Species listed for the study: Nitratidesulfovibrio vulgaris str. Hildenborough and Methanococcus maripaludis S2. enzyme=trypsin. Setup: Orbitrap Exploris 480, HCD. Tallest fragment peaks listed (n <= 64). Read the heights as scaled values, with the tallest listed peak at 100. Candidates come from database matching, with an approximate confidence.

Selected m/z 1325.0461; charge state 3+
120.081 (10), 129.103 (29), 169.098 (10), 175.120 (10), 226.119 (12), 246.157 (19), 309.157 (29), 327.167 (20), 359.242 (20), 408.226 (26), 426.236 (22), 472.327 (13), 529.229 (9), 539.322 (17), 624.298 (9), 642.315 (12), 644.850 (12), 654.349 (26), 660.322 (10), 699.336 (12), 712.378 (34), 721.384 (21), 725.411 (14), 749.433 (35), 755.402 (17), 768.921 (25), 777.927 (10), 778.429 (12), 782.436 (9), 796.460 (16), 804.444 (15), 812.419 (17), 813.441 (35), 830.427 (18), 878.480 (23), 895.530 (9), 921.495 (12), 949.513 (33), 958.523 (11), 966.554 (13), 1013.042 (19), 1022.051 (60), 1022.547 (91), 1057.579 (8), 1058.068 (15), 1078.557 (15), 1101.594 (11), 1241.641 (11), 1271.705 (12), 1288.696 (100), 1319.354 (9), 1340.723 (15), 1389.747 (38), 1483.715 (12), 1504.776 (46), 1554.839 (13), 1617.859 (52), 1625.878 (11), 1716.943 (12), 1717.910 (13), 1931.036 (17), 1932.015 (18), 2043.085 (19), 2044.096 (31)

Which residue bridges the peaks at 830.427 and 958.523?
Between the peaks lies a gap of 128.096, matching lysine (K), for which the residue mass is 128.095.

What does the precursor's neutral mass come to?
First m/z − 1.00728, then × 3: 3972.116 Da.

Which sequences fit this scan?
ESASATLGLKPADVTLAFSAPAGTVIDTPLEAEGGYIIAR (almost certain, 99%)

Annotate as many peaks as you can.
120.08: F immonium
169.10: int(PA)
175.12: y1
226.12: int(PAG)
246.16: y2
327.17: int(SAPA)
359.24: y3
426.24: int(PAGTV)
472.33: y4
529.23: b6-18
539.32: int(PAGTVI)
642.32: b7-18
644.85: y12^2
660.32: b7
699.34: b8-18
712.38: b15-18^2
721.38: b15^2
749.43: y7
768.92: b16-18^2
777.93: b16^2
778.43: b16^2 13C
804.44: b17-18^2
812.42: b9-18
813.44: b17^2
830.43: b9
878.48: y8
921.50: b19-18^2
949.51: y9
958.52: b10
1013.04: y20-18^2
1022.05: y20^2
1022.55: y20^2 13C
1078.56: y10
1241.64: b13
1288.70: y12
1319.35: prec-17^3
1340.72: b14
1389.75: y13
1504.78: y14
1554.84: b16
1617.86: y15
1625.88: b17
1716.94: y16
1931.04: b20
2043.09: y20
2044.10: y20 13C

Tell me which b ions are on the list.
b7, b9, b10, b13, b14, b15, b16, b17 and b20.

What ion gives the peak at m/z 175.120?
At m/z 175.120 the ion is y1, which denotes the last residue (R), charge 1+.